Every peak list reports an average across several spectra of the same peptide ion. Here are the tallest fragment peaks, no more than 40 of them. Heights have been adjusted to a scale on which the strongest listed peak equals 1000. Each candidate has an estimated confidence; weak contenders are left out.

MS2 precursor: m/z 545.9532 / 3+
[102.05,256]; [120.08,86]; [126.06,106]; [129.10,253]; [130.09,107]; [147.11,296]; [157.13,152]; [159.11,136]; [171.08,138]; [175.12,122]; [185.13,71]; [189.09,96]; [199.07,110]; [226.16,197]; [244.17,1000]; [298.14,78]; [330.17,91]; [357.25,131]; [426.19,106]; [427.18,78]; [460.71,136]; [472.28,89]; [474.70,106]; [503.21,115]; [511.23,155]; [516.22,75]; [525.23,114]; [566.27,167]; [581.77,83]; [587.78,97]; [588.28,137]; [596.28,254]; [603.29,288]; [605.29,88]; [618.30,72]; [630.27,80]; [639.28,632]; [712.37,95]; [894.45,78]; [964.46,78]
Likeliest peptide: ESVEAILGETLDLPK with a sodium ion in place of a proton (+21.982 Da); the site is not settled
P(correct): 90%
Interpreted peaks:
102.05: a1
129.10: y1-H2O
130.09: y1-NH3
147.11: y1
189.09: a2
199.07: b2-H2O
226.16: y2-H2O
244.17: y2
298.14: b3-H2O
330.17: int TLD
357.25: y3
427.18: b4-H2O
472.28: y4
894.45: y8

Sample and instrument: Sample origin: Escherichia coli. Note that fragmentation was by HCD.